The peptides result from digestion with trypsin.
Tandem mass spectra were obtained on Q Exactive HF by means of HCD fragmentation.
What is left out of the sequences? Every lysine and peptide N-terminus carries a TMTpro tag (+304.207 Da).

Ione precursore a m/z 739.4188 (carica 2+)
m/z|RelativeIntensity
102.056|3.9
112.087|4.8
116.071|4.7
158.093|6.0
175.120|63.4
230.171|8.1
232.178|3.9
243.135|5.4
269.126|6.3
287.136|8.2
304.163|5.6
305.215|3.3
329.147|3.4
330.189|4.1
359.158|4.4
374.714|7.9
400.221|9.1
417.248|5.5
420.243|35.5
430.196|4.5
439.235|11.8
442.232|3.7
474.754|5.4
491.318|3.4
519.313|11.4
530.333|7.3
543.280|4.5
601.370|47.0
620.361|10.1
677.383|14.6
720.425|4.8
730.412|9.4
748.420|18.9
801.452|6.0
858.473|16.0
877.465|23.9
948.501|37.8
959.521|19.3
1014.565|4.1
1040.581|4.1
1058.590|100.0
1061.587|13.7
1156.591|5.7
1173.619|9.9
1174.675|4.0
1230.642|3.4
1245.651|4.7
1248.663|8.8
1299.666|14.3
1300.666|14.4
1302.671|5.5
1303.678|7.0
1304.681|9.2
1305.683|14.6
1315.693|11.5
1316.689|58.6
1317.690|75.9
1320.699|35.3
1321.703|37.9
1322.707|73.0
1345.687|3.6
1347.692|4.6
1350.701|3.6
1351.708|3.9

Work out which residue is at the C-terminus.
Arginine, i.e. R.

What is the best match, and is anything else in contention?
DVTGAEALLER (high)

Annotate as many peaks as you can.
y10 = 1058.590 | y1 = 175.120 | y5 = 601.370 | b7 = 948.501 | b1 = 420.243 | b6 = 877.465 | y9 = 959.521 | b5 = 748.420 | y8 = 858.473 | b4 = 677.383 | b8 = 1061.587 | b2 = 519.313 | b3 = 620.361 | y6 = 730.412 | y3-NH3 = 400.221 | y2-NH3 = 287.136 | y4 = 530.333 | y1-NH3 = 158.093 | y7 = 801.452 | y2 = 304.163 | y3 = 417.248 | internal LE = 243.135 | immonium R-NH3 = 112.087 | a5 = 720.425 | internal TGAE = 359.158 | y10-H2O = 1040.581 | b9 = 1174.675 | immonium E = 102.056 | internal GAEA = 329.147 | a2 = 491.318 | tag ion = 305.215